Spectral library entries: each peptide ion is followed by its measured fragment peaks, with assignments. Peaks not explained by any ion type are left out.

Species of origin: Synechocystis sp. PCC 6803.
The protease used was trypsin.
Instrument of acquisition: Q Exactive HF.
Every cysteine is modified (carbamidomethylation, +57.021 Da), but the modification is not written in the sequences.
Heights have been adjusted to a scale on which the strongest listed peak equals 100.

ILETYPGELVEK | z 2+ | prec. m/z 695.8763
[136.08, 9] "Y immonium"
[199.18, 72] "a2+"
[227.18, 48] "b2+"
[243.13, 7] "int LE"
[284.12, 16] "int PGE"
[356.22, 5] "b3+"
[386.22, 8] "y7++"
[397.21, 13] "int PGEL"
[488.31, 15] "y4+"
[496.28, 6] "int PGELV"
[625.32, 8] "int PGELVE"
[674.37, 8] "y6+"
[771.42, 100] "y7+"
[934.48, 17] "y8+"
[1035.53, 17] "y9+"
[1146.57, 4] "y10-H2O+"
[1164.58, 39] "y10+"
Probability: 99%

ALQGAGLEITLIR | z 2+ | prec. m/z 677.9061
[101.07, 45] "Q immonium"
[157.13, 55] "a2+"
[175.12, 11] "y1+"
[185.13, 29] "b2+"
[186.09, 11] "int QG"
[242.15, 10] "int LQ"
[257.12, 6] "int QGA"
[285.19, 4] "a3+"
[288.20, 6] "y2+"
[313.19, 10] "b3+"
[370.21, 6] "b4+"
[401.29, 4] "y3+"
[502.34, 19] "y4+"
[576.84, 48] "y11-H2O++"
[615.42, 26] "y5+"
[744.46, 38] "y6+"
[857.55, 13] "y7+"
[914.57, 68] "y8+"
[985.60, 21] "y9+"
[1042.63, 100] "y10+"
[1153.66, 13] "y11-NH3+"
[1170.68, 15] "y11+"
Probability: 99%

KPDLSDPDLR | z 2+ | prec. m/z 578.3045
[175.12, 11] "y1+"
[288.20, 100] "y2+"
[500.28, 75] "y4+"
[815.42, 22] "y7+"
[868.41, 11] "b8+"
[1027.51, 22] "y9+"
Probability: 99%